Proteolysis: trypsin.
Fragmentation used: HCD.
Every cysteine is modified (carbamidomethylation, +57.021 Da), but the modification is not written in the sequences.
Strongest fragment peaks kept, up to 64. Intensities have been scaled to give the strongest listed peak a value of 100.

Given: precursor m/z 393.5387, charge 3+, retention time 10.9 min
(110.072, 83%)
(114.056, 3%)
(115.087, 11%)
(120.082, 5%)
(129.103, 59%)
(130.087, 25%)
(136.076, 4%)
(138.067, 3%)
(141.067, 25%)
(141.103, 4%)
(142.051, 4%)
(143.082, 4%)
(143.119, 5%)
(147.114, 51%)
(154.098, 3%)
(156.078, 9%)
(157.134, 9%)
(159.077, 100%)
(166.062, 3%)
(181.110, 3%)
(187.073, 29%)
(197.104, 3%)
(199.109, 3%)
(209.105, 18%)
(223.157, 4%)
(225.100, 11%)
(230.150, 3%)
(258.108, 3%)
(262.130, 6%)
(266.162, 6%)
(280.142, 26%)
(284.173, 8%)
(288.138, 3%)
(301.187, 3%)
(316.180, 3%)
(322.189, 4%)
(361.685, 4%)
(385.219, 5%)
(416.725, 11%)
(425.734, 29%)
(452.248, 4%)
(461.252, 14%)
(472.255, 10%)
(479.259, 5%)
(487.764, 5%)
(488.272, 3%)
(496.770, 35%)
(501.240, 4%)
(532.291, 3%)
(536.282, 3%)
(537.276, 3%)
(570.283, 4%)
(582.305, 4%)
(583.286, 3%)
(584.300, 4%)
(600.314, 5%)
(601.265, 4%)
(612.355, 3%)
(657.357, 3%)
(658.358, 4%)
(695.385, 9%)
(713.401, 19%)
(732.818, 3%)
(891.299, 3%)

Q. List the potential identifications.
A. DAAAHLQTSHK [99%]

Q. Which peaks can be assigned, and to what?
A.
* 110.072 = imm. H
* 115.087 = AA-CO internal
* 129.103 = y1-H2O
* 130.087 = y1-NH3
* 143.082 = AA internal
* 147.114 = y1
* 159.077 = a2
* 181.110 = AH-CO internal
* 187.073 = b2
* 197.104 = SH-CO internal
* 209.105 = AH internal
* 225.100 = SH internal
* 258.108 = b3
* 266.162 = y2-H2O
* 280.142 = AAH internal
* 284.173 = y2
* 322.189 = AHL internal
* 416.725 = y7-H2O++
* 425.734 = y7++
* 452.248 = y8-H2O++
* 461.252 = y8++
* 472.255 = y4
* 487.764 = y9-H2O++
* 496.770 = y9++
* 532.291 = y10++
* 582.305 = y5-H2O
* 583.286 = y5-NH3
* 600.314 = y5
* 695.385 = y6-H2O
* 713.401 = y6

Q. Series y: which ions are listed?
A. y1, y2, y4, y5, y6, y7, y8, y9 and y10.